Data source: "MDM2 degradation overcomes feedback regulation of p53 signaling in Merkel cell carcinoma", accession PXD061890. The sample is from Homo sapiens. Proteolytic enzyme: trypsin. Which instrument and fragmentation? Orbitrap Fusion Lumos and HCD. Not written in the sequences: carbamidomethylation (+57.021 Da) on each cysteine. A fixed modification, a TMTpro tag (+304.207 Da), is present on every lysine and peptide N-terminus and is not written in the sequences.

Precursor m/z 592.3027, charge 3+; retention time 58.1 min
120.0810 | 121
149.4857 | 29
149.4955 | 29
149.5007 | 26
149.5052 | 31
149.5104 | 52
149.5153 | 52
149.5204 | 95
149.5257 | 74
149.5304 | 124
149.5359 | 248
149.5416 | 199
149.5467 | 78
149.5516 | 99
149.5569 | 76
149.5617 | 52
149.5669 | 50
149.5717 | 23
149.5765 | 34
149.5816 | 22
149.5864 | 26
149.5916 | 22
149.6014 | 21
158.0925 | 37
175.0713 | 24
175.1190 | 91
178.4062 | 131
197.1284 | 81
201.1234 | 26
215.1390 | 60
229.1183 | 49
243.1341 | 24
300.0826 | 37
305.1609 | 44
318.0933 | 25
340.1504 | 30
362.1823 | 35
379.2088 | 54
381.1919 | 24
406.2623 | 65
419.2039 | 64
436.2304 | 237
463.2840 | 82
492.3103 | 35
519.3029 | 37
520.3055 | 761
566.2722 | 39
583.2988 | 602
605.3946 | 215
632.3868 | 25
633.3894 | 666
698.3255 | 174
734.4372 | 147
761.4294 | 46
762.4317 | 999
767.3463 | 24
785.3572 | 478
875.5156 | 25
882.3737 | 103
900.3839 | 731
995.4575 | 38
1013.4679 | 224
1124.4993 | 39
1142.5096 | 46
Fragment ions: 175.1190 y1; 379.2088 y3; 436.2304 y4; 583.2988 y5; 698.3255 y6; 785.3572 y7; 900.3839 y8; 1013.4679 y9; 1142.5096 y10; 406.2623 b1; 463.2840 b2; 520.3055 b3; 633.3894 b4; 762.4317 b5; 875.5156 b6; 158.0925 y1-NH3; 305.1609 y2-NH3; 362.1823 y3-NH3; 419.2039 y4-NH3; 566.2722 y5-NH3; 767.3463 y7-H2O; 882.3737 y8-H2O; 995.4575 y9-H2O; 1124.4993 y10-H2O; 492.3103 a3; 605.3946 a4; 734.4372 a5; 201.1234 int. ID-CO; 215.1390 int. LE-CO; 229.1183 int. ID; 243.1341 int. LE; 300.0826 int. DSD-H2O; 318.0933 int. DSD; 120.0810 imm. F
ID: TGGLEIDSDFGGFR (confidence 0.99)
Modified residues: only the fixed ones | Monoisotopic mass: 1773.8858 Da | Precursor error: +0.3 ppm | Matched intensity: 77% | Bonds covered: 12 of 13 | From protein: Apoptosis-inducing factor 1, mitochondrial (AIFM1, O95831) | Organism: Homo sapiens | Precursor neutral mass: 1773.886 Da | Order taken from the database: G12-F13